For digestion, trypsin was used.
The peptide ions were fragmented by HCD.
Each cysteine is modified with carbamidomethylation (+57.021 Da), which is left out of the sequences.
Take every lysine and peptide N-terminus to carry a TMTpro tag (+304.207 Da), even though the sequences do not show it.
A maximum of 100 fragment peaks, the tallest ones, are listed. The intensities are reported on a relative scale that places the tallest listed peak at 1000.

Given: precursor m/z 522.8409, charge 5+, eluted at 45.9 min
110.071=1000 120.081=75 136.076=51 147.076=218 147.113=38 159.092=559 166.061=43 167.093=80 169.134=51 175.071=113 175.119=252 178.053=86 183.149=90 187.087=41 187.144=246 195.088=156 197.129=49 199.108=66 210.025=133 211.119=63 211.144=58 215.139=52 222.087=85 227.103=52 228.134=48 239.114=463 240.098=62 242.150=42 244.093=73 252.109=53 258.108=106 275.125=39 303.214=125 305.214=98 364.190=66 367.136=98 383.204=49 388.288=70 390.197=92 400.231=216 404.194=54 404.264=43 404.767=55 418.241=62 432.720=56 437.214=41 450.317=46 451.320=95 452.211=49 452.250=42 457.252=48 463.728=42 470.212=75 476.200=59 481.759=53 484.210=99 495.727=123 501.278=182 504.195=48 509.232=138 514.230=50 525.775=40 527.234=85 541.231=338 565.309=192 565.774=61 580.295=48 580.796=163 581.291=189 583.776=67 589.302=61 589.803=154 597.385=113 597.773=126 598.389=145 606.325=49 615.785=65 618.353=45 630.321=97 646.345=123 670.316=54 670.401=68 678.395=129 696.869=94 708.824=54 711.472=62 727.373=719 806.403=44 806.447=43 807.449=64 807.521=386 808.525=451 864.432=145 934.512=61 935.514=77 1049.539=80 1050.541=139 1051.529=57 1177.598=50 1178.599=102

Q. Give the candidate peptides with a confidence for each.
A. M[Oxidation]MSHCNLWDNHHPETPQR - good

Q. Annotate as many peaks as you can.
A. Imm-H 110.07 | y(6) 727.37 | Imm-W 159.09 | b(6)²⁺ 541.23 | y(1) 175.12 | y(3) 400.23 | y(4) 501.28 | y(7) 864.43 | b(7)²⁺ 597.77 | b(5)²⁺ 484.21 | DNH internal 367.14 | whole tag 305.21 | y(5) 630.32 | y(6)²⁺ 364.19 | y(10)²⁺ 615.79 | y(7)²⁺ 432.72 | b(3) 670.32 | b(4)²⁺ 404.19 | y(11)²⁺ 708.82 | y(3)-NH3 383.20 | b(3)-CH4SO 606.33 | DNHH internal 504.20 | b(1) 452.25

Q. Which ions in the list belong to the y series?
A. y1, y3, y4, y5, y6, y7, y10 and y11.

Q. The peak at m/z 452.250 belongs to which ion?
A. m/z 452.250: b(1), the first residue (M), charge 1+.